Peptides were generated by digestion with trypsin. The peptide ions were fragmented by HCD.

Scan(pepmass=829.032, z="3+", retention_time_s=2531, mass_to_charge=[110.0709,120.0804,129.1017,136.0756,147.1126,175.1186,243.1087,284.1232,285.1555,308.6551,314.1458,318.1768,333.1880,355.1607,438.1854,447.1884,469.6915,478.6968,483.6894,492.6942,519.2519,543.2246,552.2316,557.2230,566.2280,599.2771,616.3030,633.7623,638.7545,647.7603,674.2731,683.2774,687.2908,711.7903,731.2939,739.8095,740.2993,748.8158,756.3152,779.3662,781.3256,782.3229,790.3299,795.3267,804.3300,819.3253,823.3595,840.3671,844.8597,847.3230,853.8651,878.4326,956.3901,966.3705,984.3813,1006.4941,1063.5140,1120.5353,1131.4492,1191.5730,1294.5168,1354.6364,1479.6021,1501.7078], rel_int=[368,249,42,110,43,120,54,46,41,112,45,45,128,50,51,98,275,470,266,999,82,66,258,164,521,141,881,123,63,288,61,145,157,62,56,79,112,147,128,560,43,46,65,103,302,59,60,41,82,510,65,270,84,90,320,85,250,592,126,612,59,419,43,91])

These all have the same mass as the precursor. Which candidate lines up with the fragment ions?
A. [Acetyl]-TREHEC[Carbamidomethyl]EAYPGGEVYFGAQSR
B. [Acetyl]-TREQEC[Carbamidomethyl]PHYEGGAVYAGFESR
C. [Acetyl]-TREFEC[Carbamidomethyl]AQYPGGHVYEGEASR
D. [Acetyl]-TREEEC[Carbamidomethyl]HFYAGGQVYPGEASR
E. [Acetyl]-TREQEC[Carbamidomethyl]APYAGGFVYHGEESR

Candidate D, [Acetyl]-TREEEC[Carbamidomethyl]HFYAGGQVYPGEASR.

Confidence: 99%
Peak labels: y1+ = 175.1186 | y3+ = 333.1880 | y5+ = 519.2519 | y6+ = 616.3030 | y6++ = 308.6551 | y7+ = 779.3662 | y8+ = 878.4326 | y9+ = 1006.4941 | y10+ = 1063.5140 | y11+ = 1120.5353 | y12+ = 1191.5730 | y13+ = 1354.6364 | y14+ = 1501.7078 | b5+ = 687.2908 | b6+ = 847.3230 | b7+ = 984.3813 | b7++ = 492.6942 | b8+ = 1131.4492 | b8++ = 566.2280 | b9+ = 1294.5168 | b9++ = 647.7603 | b10++ = 683.2774 | b11++ = 711.7903 | b12+ = 1479.6021 | b12++ = 740.2993 | b13++ = 804.3300 | b14++ = 853.8651 | y6-NH3+ = 599.2771 | b7-H2O+ = 966.3705 | b7-H2O++ = 483.6894 | b8-H2O++ = 557.2230 | b9-H2O++ = 638.7545 | b10-H2O++ = 674.2731 | b12-H2O++ = 731.2939 | b13-H2O++ = 795.3267 | b14-H2O++ = 844.8597 | a6+ = 819.3253 | a7+ = 956.3901 | p-NH3+++ = 823.3595 | int GGQ = 243.1087 | int PGE = 284.1232 | int GQV = 285.1555 | int AGGQ = 314.1458 | int PGEA = 355.1607 | int YPGE = 447.1884 | H immonium = 110.0709 | F immonium = 120.0804 | Y immonium = 136.0756